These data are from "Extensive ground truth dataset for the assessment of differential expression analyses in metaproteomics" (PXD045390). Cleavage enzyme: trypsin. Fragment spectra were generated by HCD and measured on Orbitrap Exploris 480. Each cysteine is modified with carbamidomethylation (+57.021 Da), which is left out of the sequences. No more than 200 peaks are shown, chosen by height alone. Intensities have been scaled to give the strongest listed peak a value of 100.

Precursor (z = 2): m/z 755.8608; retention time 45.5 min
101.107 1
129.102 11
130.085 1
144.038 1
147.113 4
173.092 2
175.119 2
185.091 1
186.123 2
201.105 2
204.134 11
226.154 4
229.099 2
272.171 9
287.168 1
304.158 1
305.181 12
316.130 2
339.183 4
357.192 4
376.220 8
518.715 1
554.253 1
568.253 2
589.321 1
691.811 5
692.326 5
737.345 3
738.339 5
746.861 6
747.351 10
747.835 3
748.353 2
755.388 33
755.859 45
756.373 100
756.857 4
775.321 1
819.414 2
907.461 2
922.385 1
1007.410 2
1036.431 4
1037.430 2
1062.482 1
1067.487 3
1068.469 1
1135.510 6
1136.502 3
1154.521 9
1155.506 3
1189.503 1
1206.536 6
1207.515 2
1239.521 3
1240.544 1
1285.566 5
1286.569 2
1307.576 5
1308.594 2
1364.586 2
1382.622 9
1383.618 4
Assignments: 101.107 [a1], 129.102 [y1-H2O], 130.085 [y1-NH3], 147.113 [y1], 173.092 [internal AT], 186.123 [y2-H2O], 201.105 [internal PM-CO], 204.134 [y2], 226.154 [b2], 229.099 [internal PM], 287.168 [y3-H2O], 305.181 [y3], 316.130 [internal PMS], 339.183 [b3-H2O], 357.192 [b3], 376.220 [y4], 518.715 [b9++], 568.253 [b10++], 589.321 [y6], 691.811 [y13++], 746.861 [precursor-H2O++], 747.351 [precursor-NH3++], 755.859 [precursor++], 775.321 [b7], 907.461 [y9], 922.385 [b8], 1036.431 [b9], 1037.430 [b9 iso1], 1067.487 [y10], 1135.510 [b10], 1154.521 [y11], 1189.503 [b11-NH3], 1206.536 [b11], 1285.566 [y12], 1286.569 [y12 iso1], 1307.576 [b12], 1364.586 [b13], 1382.622 [y13], 1383.618 [y13 iso1]
What it could be: {"KPMSCGNFNVATGK": "confident, 99%"}
Elemental formula: C63H103N19O20S2
Calculated monoisotopic mass: 1509.7068 Da
Mass error: +0.2 ppm
Share of listed intensity explained: 51%
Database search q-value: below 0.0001
Observed mass: 1509.707 Da